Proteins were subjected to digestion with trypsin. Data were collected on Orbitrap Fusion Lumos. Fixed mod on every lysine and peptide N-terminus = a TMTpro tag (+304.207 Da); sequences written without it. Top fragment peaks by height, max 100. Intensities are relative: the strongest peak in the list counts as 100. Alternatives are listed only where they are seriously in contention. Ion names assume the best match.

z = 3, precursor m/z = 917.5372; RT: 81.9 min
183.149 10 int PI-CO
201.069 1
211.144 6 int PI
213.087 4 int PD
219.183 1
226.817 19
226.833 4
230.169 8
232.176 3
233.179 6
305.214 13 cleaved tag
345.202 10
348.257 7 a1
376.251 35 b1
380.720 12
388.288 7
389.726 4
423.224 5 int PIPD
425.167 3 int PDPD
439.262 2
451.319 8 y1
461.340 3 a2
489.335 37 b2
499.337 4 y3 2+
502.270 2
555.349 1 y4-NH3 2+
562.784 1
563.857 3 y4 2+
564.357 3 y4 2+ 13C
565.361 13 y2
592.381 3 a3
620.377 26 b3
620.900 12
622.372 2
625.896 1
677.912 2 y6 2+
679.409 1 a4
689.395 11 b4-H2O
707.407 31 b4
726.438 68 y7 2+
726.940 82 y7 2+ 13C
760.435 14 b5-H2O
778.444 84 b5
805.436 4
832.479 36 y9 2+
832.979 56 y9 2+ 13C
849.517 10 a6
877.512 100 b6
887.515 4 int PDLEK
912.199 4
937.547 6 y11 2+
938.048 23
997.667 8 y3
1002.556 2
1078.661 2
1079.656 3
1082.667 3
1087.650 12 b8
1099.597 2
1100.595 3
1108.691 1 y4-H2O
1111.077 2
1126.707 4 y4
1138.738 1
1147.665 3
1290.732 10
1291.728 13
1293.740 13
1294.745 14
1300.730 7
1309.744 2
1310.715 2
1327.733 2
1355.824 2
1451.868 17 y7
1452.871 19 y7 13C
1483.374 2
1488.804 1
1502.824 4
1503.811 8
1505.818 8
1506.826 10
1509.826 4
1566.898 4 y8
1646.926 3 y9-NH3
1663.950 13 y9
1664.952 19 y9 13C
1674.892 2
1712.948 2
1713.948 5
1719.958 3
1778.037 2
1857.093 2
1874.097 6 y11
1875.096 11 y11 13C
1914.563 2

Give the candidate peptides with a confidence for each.
1. ALMSAVPIPDPDLEKNK	99%

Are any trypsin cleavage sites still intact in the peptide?
1 skipped, after K15.